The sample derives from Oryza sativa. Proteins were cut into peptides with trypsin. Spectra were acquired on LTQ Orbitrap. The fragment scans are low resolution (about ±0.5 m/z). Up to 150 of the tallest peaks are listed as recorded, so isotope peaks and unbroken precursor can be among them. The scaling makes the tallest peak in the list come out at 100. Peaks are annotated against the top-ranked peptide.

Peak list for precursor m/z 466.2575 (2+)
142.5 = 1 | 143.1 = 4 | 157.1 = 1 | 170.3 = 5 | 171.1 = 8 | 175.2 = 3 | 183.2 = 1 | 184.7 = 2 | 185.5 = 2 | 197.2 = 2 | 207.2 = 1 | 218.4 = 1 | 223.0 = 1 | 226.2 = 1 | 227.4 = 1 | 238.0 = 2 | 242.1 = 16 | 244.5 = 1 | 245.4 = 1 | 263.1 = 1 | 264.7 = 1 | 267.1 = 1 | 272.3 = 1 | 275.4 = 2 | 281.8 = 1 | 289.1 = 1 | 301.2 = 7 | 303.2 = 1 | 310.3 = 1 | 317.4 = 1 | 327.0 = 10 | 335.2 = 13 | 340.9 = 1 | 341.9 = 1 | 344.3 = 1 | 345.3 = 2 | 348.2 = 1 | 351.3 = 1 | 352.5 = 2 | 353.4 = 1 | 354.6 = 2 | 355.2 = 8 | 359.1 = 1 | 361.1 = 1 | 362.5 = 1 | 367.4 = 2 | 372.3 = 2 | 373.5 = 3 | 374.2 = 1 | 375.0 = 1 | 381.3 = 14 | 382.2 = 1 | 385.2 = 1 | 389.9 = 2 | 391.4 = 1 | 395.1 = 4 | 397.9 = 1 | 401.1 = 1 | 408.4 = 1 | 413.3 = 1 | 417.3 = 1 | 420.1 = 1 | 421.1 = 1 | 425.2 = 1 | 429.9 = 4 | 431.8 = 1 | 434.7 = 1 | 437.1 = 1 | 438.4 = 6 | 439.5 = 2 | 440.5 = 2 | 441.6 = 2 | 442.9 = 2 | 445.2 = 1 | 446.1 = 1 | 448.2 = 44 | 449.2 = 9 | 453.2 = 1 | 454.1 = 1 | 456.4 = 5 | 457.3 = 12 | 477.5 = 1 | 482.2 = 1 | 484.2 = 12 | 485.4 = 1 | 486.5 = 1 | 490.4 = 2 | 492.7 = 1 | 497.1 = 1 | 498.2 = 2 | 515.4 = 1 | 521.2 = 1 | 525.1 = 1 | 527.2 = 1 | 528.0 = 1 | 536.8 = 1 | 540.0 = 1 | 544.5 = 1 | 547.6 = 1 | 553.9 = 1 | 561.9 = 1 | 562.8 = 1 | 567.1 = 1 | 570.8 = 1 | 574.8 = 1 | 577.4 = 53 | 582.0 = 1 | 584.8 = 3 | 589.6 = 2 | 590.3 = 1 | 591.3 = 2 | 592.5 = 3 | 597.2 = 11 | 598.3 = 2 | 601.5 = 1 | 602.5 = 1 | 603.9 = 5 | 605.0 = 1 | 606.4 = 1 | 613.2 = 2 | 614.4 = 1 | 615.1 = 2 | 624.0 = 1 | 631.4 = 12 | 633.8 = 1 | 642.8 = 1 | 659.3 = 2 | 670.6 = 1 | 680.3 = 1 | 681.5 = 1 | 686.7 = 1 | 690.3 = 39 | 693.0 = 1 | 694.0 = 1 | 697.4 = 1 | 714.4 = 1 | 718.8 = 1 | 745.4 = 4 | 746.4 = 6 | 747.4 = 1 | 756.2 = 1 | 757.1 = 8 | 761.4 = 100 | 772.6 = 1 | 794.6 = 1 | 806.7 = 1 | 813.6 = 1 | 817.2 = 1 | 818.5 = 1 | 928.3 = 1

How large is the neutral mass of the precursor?
The value is 930.500 Da, the product of (m/z − 1.00728) and 2.

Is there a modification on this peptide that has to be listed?
Yes. To be listed: carbamidomethylation on C7.

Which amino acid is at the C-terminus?
R = arginine.

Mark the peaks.
175.2 [y1+], 335.2 [y2+], 448.2 [y3+], 577.4 [y4+], 690.3 [y5+], 761.4 [y6+], 381.3 [y6++], 171.1 [b2+], 242.1 [b3+], 355.2 [b4+], 484.2 [b5+], 597.2 [b6+], 757.1 [b7+], 143.1 [a2+], 456.4 [a5+], 457.3 [parent-H2O++], 449.2 [y3+ M+1], 598.3 [b6+ M+1]

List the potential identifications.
{"AVALELC[+57.0215]R": 0.99}

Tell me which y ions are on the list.
y1, y2, y3, y4, y5 and y6.

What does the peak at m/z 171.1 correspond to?
m/z 171.1 is b2+: the first 2 residues (AV), charge 1+.

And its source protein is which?
dynamin GTPase (Os02g0738900, B9F2W8), residues 348 to 355 (other genes whose proteins hold it: 2).